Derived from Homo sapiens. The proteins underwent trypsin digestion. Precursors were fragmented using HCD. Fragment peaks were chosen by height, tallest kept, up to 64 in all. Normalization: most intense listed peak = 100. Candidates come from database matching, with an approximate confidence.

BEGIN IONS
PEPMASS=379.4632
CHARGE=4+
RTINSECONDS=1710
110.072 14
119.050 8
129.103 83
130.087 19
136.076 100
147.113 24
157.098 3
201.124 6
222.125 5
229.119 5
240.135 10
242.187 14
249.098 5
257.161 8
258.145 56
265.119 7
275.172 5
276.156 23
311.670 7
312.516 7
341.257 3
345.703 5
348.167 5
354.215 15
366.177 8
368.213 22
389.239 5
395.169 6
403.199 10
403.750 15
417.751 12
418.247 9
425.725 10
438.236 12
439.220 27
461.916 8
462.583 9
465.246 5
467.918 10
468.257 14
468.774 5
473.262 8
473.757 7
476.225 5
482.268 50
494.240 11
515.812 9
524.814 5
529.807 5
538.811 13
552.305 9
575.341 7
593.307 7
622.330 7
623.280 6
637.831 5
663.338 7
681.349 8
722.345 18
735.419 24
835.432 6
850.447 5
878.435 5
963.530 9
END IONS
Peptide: LKVEQHVELYQ(deam)K
Match probability: 90%
Modified residues: deamidation on Q11
Molecular formula: C69H111N17O21
Theoretical neutral mass: 1513.8140 Da
Share of listed intensity explained: 70%
Bond coverage: 9 of 11
Protein: Transforming growth factor beta-1 proprotein (TGFB1, P01137)
Residues: 162-173
Taxon: Homo sapiens
Order not fixed by the main ion series: E4-H6
Fragment annotation: 110.072 (imm. H), 129.103 (y1-H2O), 130.087 (y1-NH3), 136.076 (imm. Y), 147.113 (y1), 201.124 (VE-CO internal), 229.119 (VE internal), 242.187 (b2), 258.145 (y2-H2O), 276.156 (y2), 341.257 (b3), 348.167 (HVE-H2O internal), 366.177 (HVE internal), 368.213 (b6++), 395.169 (EQH internal), 417.751 (b7++), 439.220 (y3), 467.918 (y11+++), 468.257 (y11+++ M+1), 473.262 (b8-H2O++), 473.757 (b8-NH3++), 482.268 (b8++), 494.240 (VEQH internal), 529.807 (b9-H2O++), 538.811 (b9++), 552.305 (y4), 663.338 (y5-H2O), 681.349 (y5), 735.419 (b6), 963.530 (b8)